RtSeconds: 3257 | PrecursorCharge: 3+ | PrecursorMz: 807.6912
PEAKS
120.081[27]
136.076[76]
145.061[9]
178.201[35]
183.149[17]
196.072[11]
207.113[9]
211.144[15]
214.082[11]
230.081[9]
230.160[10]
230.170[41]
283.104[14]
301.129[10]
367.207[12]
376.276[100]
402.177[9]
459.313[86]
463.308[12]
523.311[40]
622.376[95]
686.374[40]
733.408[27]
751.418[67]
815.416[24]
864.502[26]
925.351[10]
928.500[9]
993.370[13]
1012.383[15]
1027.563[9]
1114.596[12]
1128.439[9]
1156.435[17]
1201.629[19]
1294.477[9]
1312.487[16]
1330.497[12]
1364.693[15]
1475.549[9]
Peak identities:
y1 +K[+229.1629] 376.28
y2 +M[+15.9949] 523.31
y3 +Y 686.37
y4 +E 815.42
y5 +L 928.50
b2 +GS 145.06
b9 993.37
b10 +Y 1156.44
b12 +SS 1330.50
y2-CH4SO 459.31
y3-CH4SO 622.38
y4-CH4SO 751.42
y5-CH4SO 864.50
y6-CH4SO 1027.56
y7-CH4SO 1114.60
y8-CH4SO 1201.63
y9-CH4SO 1364.69
b3-H2O 214.08
b12-H2O 1312.49
b13-H2O 1475.55
a10 1128.44
internal HY 301.13
internal THY 402.18
Imm-F 120.08
Imm-Y 136.08
whole tag 230.17
First choice: GSSSFEC[+57.0215]THYSSYLEYM[+15.9949]K[+229.1629]
ID confidence: high, 99%
Mods: carbamidomethylation on C7, oxidation on M17 and a TMT 6/10/11-plex tag on K18
Molecular formula: C103[13C]4H154N23[15N]O36S2
Error: +0.6 ppm
Bonds covered: 9 of 17
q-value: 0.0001
Protein match: Catechol O-methyltransferase (Comt, O88587)
Protein's organism: Mus musculus
Precursor neutral mass: 2420.052 Da
Residues the ladder does not order: G1-S2, S3-H9

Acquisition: Species sampled: Mus musculus. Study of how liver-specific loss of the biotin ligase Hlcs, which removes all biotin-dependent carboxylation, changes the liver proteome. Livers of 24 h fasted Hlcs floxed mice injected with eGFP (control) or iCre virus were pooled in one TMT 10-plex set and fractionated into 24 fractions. Conditions of this sample: run type: fraction series; material: liver; genotype: Hlcs floxed; time: 24 h fasted; tmt mix: eGFP-injected control and iCre-injected Hlcs liver knockout; fraction: 17. Enzyme used for proteolysis: trypsin. Spectra from Orbitrap Fusion Lumos, fragmentation method HCD.